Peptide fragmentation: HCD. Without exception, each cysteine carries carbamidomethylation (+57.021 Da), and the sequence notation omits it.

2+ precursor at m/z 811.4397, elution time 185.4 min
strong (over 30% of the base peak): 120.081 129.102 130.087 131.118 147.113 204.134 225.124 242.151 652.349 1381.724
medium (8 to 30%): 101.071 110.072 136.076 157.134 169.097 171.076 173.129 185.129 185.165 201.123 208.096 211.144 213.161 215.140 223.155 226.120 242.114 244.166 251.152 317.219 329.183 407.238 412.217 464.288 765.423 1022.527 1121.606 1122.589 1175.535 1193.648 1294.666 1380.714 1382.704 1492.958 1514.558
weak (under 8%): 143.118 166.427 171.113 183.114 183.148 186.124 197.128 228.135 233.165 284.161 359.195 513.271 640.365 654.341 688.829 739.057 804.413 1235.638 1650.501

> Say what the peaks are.
m/z 147.113: y1 +K
m/z 204.134: y2 +G
m/z 317.219: y3 +L
m/z 464.288: y4 +F
m/z 652.349: y6 +GM
m/z 1022.527: y9 +EQI
m/z 1121.606: y10 +V
m/z 1380.714: y13 +STA
m/z 242.151: b2 +LQ
m/z 329.183: b3 +S
m/z 129.102: y1-H2O
m/z 130.087: y1-NH3
m/z 186.124: y2-H2O
m/z 225.124: b2-NH3
m/z 412.217: b4-H2O
m/z 143.118: AV-CO internal
m/z 171.113: AV internal
m/z 359.195: STAV internal
m/z 101.071: imm. Q
m/z 120.081: imm. F

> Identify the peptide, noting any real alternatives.
LQSTAVEQIGMFLGK
Estimated confidence: 99%